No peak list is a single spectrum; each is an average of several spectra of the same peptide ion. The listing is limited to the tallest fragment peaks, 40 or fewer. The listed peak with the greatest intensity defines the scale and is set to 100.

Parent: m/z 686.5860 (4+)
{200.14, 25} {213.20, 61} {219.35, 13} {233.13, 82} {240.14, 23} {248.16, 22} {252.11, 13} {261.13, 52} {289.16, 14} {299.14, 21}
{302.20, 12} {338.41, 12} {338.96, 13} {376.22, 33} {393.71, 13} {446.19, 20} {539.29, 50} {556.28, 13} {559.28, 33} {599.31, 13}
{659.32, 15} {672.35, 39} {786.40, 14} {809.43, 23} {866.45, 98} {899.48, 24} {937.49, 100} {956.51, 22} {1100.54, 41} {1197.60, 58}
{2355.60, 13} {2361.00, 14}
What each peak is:
* 233.13 = PY-CO internal
* 248.16 = y2
* 252.11 = b2
* 261.13 = PY internal
* 376.22 = y4
* 446.19 = b4
* 539.29 = y5
* 559.28 = b5
* 809.43 = y8
* 866.45 = y9
* 937.49 = y10
* 1100.54 = y11
* 1197.60 = y12
Hits:
1) NHGHIIN[Deamidated]IGSTAGSWPYAGGNVYGATK 0.90
Calculated mass: 2742.3150 Da
Explained intensity: 63%
Bonds covered: 11 of 26
Taxon: Escherichia coli
Order not fixed by the main ion series: N1-H2, G3-H4, I6-W15, G20-V22, G24-A25, T26-K27

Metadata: Material from Escherichia coli was analysed. Method used for fragmentation: HCD.